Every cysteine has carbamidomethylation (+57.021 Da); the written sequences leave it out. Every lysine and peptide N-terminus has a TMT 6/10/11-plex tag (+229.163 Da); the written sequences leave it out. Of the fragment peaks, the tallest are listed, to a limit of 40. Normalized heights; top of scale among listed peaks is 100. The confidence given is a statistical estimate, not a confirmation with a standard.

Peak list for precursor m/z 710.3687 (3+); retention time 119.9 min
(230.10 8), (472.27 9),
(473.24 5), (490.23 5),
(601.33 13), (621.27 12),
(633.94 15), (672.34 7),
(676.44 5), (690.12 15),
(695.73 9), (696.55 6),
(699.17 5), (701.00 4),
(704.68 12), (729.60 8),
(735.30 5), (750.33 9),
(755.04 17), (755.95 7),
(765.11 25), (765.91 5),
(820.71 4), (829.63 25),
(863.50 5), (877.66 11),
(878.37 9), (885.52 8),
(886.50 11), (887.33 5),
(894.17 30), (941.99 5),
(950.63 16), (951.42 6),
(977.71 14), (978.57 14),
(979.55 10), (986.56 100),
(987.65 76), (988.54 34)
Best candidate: none found
Neutral mass: 2128.084 Da

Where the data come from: The specimen is from Mus musculus. The digesting enzyme was trypsin. The mass spectrometer used was Orbitrap Fusion Lumos, with CID as the fragmentation method. Fragment m/z values are accurate only to about 0.5.